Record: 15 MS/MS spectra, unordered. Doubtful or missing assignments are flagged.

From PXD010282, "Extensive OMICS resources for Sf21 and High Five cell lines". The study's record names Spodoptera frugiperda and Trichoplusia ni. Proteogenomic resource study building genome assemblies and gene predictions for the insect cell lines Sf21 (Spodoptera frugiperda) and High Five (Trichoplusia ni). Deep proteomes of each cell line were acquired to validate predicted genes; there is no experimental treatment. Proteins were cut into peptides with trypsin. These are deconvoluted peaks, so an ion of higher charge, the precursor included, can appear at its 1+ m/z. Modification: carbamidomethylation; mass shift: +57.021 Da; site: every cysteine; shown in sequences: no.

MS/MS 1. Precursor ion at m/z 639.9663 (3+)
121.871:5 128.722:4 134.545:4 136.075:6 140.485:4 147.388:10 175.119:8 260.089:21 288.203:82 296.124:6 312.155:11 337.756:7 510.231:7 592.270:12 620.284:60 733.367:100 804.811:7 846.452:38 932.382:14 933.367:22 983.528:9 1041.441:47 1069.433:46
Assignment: SGDLHSDGYHLLGCDLR isolated at M+3
Match probability: 99%
Elemental formula: C80H123N25O28S
Theoretical neutral mass: 1913.8690 Da
Explained intensity: 81%
Protein match: Leucine carboxyl methyltransferase 1 (LOC113500944, A0A7E5WAM0)
Measured neutral mass: 1916.877 Da (M+3 peak)
Ions assigned: Y immonium at 136.075 | y1 at 175.119 | b3 at 260.089 | y2 at 288.203 | b5 at 510.231 | y5 at 620.284 | y6 at 733.367 | y7 at 846.452 | b9 at 932.382 | a10 at 1041.441 | b10 at 1069.433

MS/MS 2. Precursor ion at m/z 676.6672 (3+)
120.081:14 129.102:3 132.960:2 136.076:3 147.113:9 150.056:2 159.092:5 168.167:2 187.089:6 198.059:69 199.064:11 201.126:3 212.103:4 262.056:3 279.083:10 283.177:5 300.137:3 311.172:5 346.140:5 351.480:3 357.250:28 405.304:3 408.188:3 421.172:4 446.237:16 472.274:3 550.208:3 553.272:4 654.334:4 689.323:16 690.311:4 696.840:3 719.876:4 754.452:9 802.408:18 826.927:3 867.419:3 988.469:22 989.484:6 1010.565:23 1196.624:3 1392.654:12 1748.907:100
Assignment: MM[Oxidation]PGGVNQWGAQGPKDPIK isolated at M+1
Match probability: 65%
Competing matches: M[Oxidation]MPGGVNQWGAQGPKDPIK isolated at M+1 (20%)
Same sequence; the site is what is uncertain.
Measured neutral mass: 2026.980 Da (M+1 peak)
Ions assigned, assuming the first: y1-H2O at 129.102 | y1 at 147.113 | W immonium at 159.092 | int(PGG) at 212.103 | b2 at 279.083 | int(GPK) at 283.177 | int(PGGV) at 311.172 | y3 at 357.250 | y4 at 472.274 | int(PGGVNQ) at 553.272 | y12-NH3(2+) at 654.334 | y13(2+) at 719.876 | y7 at 754.452 | y10 at 1010.565 | y17 at 1748.907

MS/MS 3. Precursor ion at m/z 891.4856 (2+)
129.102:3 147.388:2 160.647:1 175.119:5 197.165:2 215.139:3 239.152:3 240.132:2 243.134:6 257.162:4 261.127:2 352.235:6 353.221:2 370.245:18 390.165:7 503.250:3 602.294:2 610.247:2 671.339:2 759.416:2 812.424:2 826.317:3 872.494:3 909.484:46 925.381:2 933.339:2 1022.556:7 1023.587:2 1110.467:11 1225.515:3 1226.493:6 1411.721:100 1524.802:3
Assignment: KQIPYELPPLPTNDR isolated at M+1
Match probability: 99%
Elemental formula: C81H129N21O24
Theoretical neutral mass: 1779.9519 Da
Explained intensity: 84%
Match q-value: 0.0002
Measured neutral mass: 1780.957 Da (M+1 peak)
Ions assigned: y1 at 175.119 | int(EL-CO) at 215.139 | b2-H2O at 239.152 | b2-NH3 at 240.132 | int(EL) at 243.134 | b2 at 257.162 | b3-H2O at 352.235 | b3-NH3 at 353.221 | b3 at 370.245 | int(PYE) at 390.165 | int(IPYE) at 503.250 | y5 at 602.294 | b6 at 759.416 | y7 at 812.424 | b7 at 872.494 | y8 at 909.484 | y9 at 1022.556 | y12 at 1411.721 | y13 at 1524.802

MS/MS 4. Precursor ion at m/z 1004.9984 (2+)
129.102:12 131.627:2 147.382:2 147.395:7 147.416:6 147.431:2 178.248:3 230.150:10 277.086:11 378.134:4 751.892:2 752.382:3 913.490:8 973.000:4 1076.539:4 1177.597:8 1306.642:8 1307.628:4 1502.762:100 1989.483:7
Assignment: M[Oxidation]ETKPVETYPVHEYLR isolated at M+1
Match probability: 90%
Elemental formula: C90H138N22O28S
Theoretical neutral mass: 2006.9772 Da
Explained intensity: 74%
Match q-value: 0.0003
Measured neutral mass: 2007.982 Da (M+1 peak)
Ions assigned: int(TK) at 230.150 | b2 at 277.086 | b3 at 378.134 | y12(2+) at 751.892 | y7 at 913.490 | y9 at 1177.597 | y10 at 1306.642 | y12 at 1502.762

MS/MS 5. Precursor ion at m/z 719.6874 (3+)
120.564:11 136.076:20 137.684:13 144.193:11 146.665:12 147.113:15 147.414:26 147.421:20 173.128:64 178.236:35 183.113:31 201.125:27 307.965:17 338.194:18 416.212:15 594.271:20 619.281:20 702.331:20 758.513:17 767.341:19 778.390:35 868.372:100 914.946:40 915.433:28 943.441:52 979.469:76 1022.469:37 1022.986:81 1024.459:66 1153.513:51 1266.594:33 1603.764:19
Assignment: ISAGPQSHILEGVTW[Dioxidation]DEASK
Match probability: 85%
Competing matches: another sequence or form (15%)
Elemental formula: C93H145N25O34
Theoretical neutral mass: 2156.0386 Da
Precursor error: +0.8 ppm
Explained intensity: 56%
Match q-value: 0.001
Measured neutral mass: 2156.040 Da
Ions assigned: y1 at 147.113 | a2 at 173.128 | b2-H2O at 183.113 | b2 at 201.125 | y4-H2O at 416.212 | b8 at 778.390 | y7 at 868.372 | y16(2+) at 914.946 | y17(2+) at 943.441 | y19(2+) at 1022.469 | y9 at 1024.459 | y10 at 1153.513 | y11 at 1266.594 | y14 at 1603.764

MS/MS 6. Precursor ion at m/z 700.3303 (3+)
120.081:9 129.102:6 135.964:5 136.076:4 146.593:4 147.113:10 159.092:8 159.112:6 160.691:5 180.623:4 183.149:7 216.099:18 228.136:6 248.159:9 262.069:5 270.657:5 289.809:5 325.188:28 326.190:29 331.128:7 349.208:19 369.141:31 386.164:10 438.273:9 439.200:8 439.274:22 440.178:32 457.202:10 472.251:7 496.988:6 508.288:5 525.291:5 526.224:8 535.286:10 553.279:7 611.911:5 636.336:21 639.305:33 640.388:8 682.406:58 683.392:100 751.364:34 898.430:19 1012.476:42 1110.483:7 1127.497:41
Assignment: QEQALSVSQDNFDTWTTK isolated at M+1
Match probability: 99%
Elemental formula: C90H136N24O34
Theoretical neutral mass: 2096.9651 Da
Explained intensity: 51%
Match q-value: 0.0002
Protein match: Uncharacterized protein LOC113499916 (LOC113499916, A0A7E5W740)
Measured neutral mass: 2097.969 Da (M+1 peak)
Ions assigned: F immonium at 120.081 | y1-H2O at 129.102 | y1 at 147.113 | W immonium at 159.092 | int(SQ) at 216.099 | y2 at 248.159 | y3 at 349.208 | b3-NH3 at 369.141 | b3 at 386.164 | b4-H2O at 439.200 | b4-NH3 at 440.178 | b4 at 457.202 | y4 at 535.286 | y5 at 636.336 | b6-H2O at 639.305 | y6 at 751.364 | y7 at 898.430 | y8 at 1012.476 | y9-NH3 at 1110.483 | y9 at 1127.497

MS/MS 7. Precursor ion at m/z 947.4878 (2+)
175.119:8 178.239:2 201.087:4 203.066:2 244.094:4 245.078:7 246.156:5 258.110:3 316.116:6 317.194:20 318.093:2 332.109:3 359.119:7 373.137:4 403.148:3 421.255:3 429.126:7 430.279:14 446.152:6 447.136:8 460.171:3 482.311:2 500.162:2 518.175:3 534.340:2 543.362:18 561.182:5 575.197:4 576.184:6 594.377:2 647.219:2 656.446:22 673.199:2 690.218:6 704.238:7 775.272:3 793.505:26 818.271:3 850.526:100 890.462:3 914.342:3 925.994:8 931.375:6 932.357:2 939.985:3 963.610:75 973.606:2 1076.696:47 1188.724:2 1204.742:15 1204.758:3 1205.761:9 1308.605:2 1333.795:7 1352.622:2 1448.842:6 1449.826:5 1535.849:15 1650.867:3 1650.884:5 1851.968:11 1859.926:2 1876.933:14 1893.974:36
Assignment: [Carbamyl]-AEDSDEQLLGHLLIAAR
Match probability: 85%
Competing matches: another sequence or form (15%)
Elemental formula: C80H132N24O29
Theoretical neutral mass: 1892.9592 Da
Precursor error: +1.0 ppm
Explained intensity: 78%
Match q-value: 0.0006
Protein match: Histidine triad nucleotide-binding protein 1-like (LOC113504097, A0A7E5WNT6)
Measured neutral mass: 1892.961 Da
Ions assigned: y1 at 175.119 | int(DS) at 203.066 | b2 at 244.094 | int(ED) at 245.078 | y2 at 246.156 | int(EQ) at 258.110 | y3 at 317.194 | int(DSD) at 318.093 | int(EDS) at 332.109 | b3 at 359.119 | int(DEQ) at 373.137 | int(LLGH) at 421.255 | y4 at 430.279 | b4 at 446.152 | int(EDSD) at 447.136 | int(SDEQ) at 460.171 | y9(2+) at 482.311 | y5 at 543.362 | b5 at 561.182 | y6 at 656.446 | b6 at 690.218 | y7 at 793.505 | b7 at 818.271 | y8 at 850.526 | y16(2+) at 890.462 | b8-NH3 at 914.342 | b8 at 931.375 | y9 at 963.610 | y10 at 1076.696 | y11 at 1204.758 | y12 at 1333.795 | y13 at 1448.842 | y14 at 1535.849 | y15 at 1650.884 | precursor at 1893.974

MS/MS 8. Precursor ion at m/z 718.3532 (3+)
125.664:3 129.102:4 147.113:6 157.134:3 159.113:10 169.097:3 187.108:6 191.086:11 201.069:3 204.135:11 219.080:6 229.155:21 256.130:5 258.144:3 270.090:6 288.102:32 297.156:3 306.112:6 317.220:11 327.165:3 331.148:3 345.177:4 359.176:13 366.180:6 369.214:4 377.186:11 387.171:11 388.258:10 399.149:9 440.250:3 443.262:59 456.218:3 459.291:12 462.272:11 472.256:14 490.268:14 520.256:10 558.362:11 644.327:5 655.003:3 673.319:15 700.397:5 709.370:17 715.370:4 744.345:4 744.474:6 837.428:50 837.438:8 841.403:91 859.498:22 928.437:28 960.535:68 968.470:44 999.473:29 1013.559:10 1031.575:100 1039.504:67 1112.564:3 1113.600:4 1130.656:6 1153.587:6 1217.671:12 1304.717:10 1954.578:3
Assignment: EVHPFVQMAIASPADDPAQK isolated at M+2
Match probability: 85%
Competing matches: another sequence or form (15%)
Elemental formula: C95H147N25O30S
Theoretical neutral mass: 2150.0466 Da
Explained intensity: 50%
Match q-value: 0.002
Protein match: 1-phosphatidylinositol 3-phosphate 5-kinase-like isoform X1 (LOC113498026, A0A7E5VZC6)
Measured neutral mass: 2152.038 Da (M+2 peak)
Ions assigned: y1-H2O at 129.102 | y1 at 147.113 | int(PA) at 169.097 | int(ASP) at 256.130 | y2-NH3 at 258.144 | int(PAQ) at 297.156 | int(ASPA) at 327.165 | int(VQM) at 359.176 | b3 at 366.180 | int(IASP) at 369.214 | int(PADD) at 399.149 | y4 at 443.262 | int(PFVQ) at 472.256 | b9(2+) at 520.256 | y6 at 673.319 | b6 at 709.370 | y7 at 744.345 | b7 at 837.428 | y8 at 841.403 | y9 at 928.437 | b8 at 968.470 | y10 at 999.473 | b9 at 1039.504 | y11 at 1112.564

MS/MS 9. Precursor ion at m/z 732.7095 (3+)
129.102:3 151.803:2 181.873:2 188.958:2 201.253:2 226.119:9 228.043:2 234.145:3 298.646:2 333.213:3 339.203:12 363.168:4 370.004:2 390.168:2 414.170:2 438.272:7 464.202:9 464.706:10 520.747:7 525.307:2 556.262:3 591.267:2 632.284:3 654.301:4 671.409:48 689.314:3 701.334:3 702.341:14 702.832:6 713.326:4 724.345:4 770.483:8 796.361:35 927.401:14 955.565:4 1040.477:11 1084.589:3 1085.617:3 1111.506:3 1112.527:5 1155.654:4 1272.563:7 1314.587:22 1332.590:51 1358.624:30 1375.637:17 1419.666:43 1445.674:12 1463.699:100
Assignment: KSDGAHEAMLAEGQVPQIVSK isolated at M+1
Match probability: 99%
Elemental formula: C93H155N27O32S
Theoretical neutral mass: 2194.1052 Da
Explained intensity: 36%
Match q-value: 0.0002
Protein match: Facilitated trehalose transporter Tret1-like (LOC113498440, A0A7E5W0V0)
Measured neutral mass: 2195.107 Da (M+1 peak)
Ions assigned: y1-H2O at 129.102 | y2 at 234.145 | b6(2+) at 298.646 | y3 at 333.213 | int(PQI) at 339.203 | b7(2+) at 363.168 | b8-NH3(2+) at 390.168 | int(VPQI) at 438.272 | b9(2+) at 464.202 | b9(2+) 13C at 464.706 | b10(2+) at 520.747 | int(PQIVS) at 525.307 | b11(2+) at 556.262 | y6 at 671.409 | b14(2+) at 713.326 | y7 at 770.483 | b8 at 796.361 | b9 at 927.401 | y9 at 955.565 | b10 at 1040.477 | y10 at 1084.589 | b11 at 1111.506 | y11 at 1155.654

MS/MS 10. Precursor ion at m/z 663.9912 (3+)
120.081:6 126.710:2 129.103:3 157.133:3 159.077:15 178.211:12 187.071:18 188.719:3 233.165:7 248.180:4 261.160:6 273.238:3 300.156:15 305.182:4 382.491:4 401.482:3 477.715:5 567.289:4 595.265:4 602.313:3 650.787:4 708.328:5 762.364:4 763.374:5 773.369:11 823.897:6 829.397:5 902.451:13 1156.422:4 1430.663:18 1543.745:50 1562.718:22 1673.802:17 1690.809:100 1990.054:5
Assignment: DALFLIQDAIQQAGYTGK plus a calcium ion in place of two protons (+37.947 Da), site not determined
Match probability: 40%
Competing matches: another sequence or form (60%)
Measured neutral mass: 1988.952 Da
Ions assigned: F immonium at 120.081 | y1-H2O at 129.103 | a2 at 159.077 | b2 at 187.071 | int(LF-CO) at 233.165 | int(LF) at 261.160 | b3 at 300.156 | y3 at 305.182 | y11(2+) at 595.265 | y14-H2O(2+) at 763.374 | y16(2+) at 902.451 | y13 at 1430.663 | y14 at 1543.745 | y15-NH3 at 1673.802 | y15 at 1690.809

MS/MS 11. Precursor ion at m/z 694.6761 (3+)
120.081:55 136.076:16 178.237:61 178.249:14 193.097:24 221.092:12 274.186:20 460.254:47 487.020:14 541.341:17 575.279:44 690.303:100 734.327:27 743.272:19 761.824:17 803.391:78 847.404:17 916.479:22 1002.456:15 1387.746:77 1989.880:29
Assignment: GYELAQTNAAFLLDN[Deamidated]GEVR
Match probability: 90%
Elemental formula: C91H140N24O32
Theoretical neutral mass: 2081.0065 Da
Precursor error: -0.0 ppm
Explained intensity: 60%
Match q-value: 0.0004
Protein match: Protein sel-1 homolog 1 isoform X1 (LOC113504919, A0A7E5WR41)
Measured neutral mass: 2081.006 Da
Ions assigned: F immonium at 120.081 | Y immonium at 136.076 | a2 at 193.097 | b2 at 221.092 | y2 at 274.186 | y4 at 460.254 | y5 at 575.279 | y6 at 690.303 | y7 at 803.391 | y8 at 916.479 | b10-NH3 at 1002.456

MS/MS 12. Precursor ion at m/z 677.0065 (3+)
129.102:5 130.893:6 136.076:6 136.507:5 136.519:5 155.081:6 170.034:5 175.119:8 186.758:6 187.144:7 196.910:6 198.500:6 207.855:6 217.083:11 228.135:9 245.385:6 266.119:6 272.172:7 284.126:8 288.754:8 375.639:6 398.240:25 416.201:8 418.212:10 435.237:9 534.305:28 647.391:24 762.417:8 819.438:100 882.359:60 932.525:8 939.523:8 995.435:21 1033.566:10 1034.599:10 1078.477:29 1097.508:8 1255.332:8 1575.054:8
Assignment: DETAEHQAITIGDLVYPR isolated at M+1
Match probability: 99%
Elemental formula: C88H138N24O31
Theoretical neutral mass: 2026.9960 Da
Explained intensity: 65%
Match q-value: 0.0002
Protein match: Asparagine synthetase domain-containing protein CG17486 (LOC113493143, A0A7E5VEQ5)
Measured neutral mass: 2027.998 Da (M+1 peak)
Ions assigned: Y immonium at 136.076 | y1 at 175.119 | a2 at 217.083 | y2 at 272.172 | y3-NH3 at 418.212 | y3 at 435.237 | y4 at 534.305 | y5 at 647.391 | y6 at 762.417 | y7 at 819.438 | b8 at 882.359 | y8 at 932.525 | b9 at 995.435 | y9 at 1033.566 | b10-H2O at 1078.477

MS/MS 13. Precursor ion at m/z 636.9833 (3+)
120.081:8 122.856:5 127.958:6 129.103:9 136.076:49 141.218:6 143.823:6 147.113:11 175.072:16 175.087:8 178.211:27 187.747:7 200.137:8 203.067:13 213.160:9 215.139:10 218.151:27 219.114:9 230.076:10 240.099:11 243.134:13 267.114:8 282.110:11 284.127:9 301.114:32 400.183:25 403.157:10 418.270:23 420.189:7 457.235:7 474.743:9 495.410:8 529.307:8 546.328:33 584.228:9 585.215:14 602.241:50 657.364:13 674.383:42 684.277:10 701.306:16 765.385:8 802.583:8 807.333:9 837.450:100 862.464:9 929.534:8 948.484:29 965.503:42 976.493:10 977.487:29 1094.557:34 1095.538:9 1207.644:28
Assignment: DSVDNAVLEQYQQSIAK isolated at M+1
Match probability: 99%
Elemental formula: C81H130N22O31
Theoretical neutral mass: 1906.9272 Da
Explained intensity: 75%
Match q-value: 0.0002
Protein match: LOW QUALITY PROTEIN: patronin-like (LOC113493110, A0A7E5VEM0)
Measured neutral mass: 1907.928 Da (M+1 peak)
Ions assigned: y1-H2O at 129.103 | Y immonium at 136.076 | y1 at 147.113 | a2 at 175.072 | b2 at 203.067 | int(VL) at 213.160 | int(LE-CO) at 215.139 | y2 at 218.151 | int(DN) at 230.076 | int(LE) at 243.134 | b3-H2O at 284.127 | int(DNA) at 301.114 | int(VDNA) at 400.183 | y4 at 418.270 | int(QYQ) at 420.189 | y8-NH3(2+) at 474.743 | y5-NH3 at 529.307 | y5 at 546.328 | b6-H2O at 584.228 | b6-NH3 at 585.215 | b6 at 602.241 | y6-NH3 at 657.364 | y6 at 674.383 | b7-NH3 at 684.277 | b7 at 701.306 | y7 at 837.450 | y8-NH3 at 948.484 | y8 at 965.503 | y9 at 1094.557 | y10 at 1207.644

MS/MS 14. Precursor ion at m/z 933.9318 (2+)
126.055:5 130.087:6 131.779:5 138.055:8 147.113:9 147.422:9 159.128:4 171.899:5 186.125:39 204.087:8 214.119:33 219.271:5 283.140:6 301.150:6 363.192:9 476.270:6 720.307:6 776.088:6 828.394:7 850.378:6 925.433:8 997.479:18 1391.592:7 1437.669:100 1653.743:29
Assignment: NVSEPEVDAADLELSEK + a sodium ion in place of a proton (+21.982 Da) (site open)
Match probability: 40%
Competing matches: another sequence or form (60%)
Measured neutral mass: 1865.849 Da
Ions assigned: y1-NH3 at 130.087 | y1 at 147.113 | a2 at 186.125 | b2 at 214.119 | b3-H2O at 283.140 | b3 at 301.150 | y4 at 476.270 | y9 at 997.479 | b13 at 1391.592 | y13 at 1437.669 | y15 at 1653.743

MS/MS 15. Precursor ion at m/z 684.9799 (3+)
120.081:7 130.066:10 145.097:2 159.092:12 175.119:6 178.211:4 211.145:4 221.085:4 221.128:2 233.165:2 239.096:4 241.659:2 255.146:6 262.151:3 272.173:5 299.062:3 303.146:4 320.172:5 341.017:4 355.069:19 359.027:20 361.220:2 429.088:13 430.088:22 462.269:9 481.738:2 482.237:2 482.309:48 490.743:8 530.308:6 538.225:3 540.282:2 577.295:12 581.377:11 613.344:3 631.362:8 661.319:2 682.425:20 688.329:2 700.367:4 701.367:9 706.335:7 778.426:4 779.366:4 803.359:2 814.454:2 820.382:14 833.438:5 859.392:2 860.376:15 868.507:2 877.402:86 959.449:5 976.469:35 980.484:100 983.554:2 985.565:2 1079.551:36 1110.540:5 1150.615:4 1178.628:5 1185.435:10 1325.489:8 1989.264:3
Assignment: DEVGHESN[Deamidated]SNDWTVPLPR
Match probability: 45%
Competing matches: DEVGHESNSN[Deamidated]DWTVPLPR (45%)
Protein match: RNA helicase (LOC113492699, A0A7E5VCU1)
Measured neutral mass: 2051.918 Da
Ions assigned, assuming the first: W immonium at 159.092 | y1 at 175.119 | y4(2+) at 241.659 | y2-NH3 at 255.146 | y2 at 272.173 | y4 at 482.309 | b5 at 538.225 | y9-H2O(2+) at 540.282 | y5 at 581.377 | y6 at 682.425 | y7 at 868.507 | y9-H2O at 1079.551 | b11 at 1185.435